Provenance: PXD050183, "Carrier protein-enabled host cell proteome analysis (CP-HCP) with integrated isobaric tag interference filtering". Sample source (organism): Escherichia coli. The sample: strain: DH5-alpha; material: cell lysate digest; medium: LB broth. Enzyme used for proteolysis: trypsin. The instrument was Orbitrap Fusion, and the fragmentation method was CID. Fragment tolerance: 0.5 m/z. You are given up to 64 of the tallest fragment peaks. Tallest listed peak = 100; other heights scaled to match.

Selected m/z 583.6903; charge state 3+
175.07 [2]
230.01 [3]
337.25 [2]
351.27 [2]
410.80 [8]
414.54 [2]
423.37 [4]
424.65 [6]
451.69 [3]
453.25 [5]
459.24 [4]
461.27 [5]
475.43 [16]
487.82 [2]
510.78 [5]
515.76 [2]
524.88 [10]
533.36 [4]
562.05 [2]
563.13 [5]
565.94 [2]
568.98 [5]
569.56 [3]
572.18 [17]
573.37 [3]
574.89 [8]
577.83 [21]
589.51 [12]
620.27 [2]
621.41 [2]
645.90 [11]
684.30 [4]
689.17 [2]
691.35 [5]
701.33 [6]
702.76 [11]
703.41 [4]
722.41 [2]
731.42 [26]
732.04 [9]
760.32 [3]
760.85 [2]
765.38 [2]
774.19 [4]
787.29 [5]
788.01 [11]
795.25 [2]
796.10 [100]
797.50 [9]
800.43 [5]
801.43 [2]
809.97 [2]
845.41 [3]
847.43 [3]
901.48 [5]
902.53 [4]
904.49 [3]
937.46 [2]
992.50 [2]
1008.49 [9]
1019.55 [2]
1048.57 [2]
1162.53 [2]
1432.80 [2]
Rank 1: (+229.16)-K(+229.16)GGFTVELNGIR
Probability: 99%
Chemical formula: C73[13C]8H135N19[15N]2O21 | Bonds covered: 8 of 11 | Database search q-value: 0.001 | Cleavage: one end was not made by the enzyme | Residues the ladder does not order: G2-F4, V6-E7
Identified fragments:
175.07 y1
459.24 y4
230.01 y4²⁺
572.18 y5
800.43 y7
901.48 y8
451.69 y8²⁺
1162.53 y11
424.65 b4²⁺
475.43 b5²⁺
589.51 b7²⁺
645.90 b8²⁺
702.76 b9²⁺
731.42 b10²⁺
788.01 b11²⁺
524.88 y9²⁺ or b6²⁺
577.83 parent-H2O³⁺
573.37 y5 13C
801.43 y7 13C